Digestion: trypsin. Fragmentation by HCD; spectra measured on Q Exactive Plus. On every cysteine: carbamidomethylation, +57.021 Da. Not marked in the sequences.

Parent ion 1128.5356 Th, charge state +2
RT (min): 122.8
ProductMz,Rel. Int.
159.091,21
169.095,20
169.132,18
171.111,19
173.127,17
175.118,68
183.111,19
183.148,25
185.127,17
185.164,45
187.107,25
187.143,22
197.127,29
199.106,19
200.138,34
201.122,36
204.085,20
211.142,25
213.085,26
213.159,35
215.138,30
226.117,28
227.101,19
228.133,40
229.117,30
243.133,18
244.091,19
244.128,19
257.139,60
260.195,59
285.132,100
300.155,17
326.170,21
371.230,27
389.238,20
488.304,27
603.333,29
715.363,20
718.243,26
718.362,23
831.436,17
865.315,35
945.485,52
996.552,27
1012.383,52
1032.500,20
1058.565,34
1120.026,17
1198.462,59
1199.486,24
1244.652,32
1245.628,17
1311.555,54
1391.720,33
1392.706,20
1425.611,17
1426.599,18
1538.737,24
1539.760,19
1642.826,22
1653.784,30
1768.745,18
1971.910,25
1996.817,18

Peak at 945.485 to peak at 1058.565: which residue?
They sit 113.080 apart, and that matches leucine or isoleucine (L/I) (residue mass 113.084).

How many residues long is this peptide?
Number of residues: 18.

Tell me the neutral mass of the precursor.
The value is 2255.057 Da, the product of (m/z − 1.00728) and 2.

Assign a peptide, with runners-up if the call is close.
HFGCTDFFWINLDDVEIK, very likely

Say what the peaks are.
- y2, 260.20
- y3, 389.24
- y4, 488.30
- y5, 603.33
- y6, 718.36
- y7, 831.44
- y8, 945.49
- y9, 1058.57
- y10, 1244.65
- y11, 1391.72
- y13, 1653.78
- y16, 1971.91
- b2, 285.13
- b6, 718.24
- b7, 865.32
- b8, 1012.38
- b9, 1198.46
- b10, 1311.56
- b11, 1425.61
- b14, 1768.75
- b16, 1996.82
- y3-H2O, 371.23
- a2, 257.14
- p-NH3++, 1120.03
- int IN-CO, 200.14
- int LD-CO, 201.12
- int EI-CO, 215.14
- int IN, 228.13
- int LD, 229.12
- int EI, 243.13
- W immonium, 159.09

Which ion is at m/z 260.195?
Peak m/z 260.195 -> y2: the last 2 residues (IK), charge 1+.

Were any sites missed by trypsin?
No, none.

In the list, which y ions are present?
y2, y3, y4, y5, y6, y7, y8, y9, y10, y11, y13 and y16.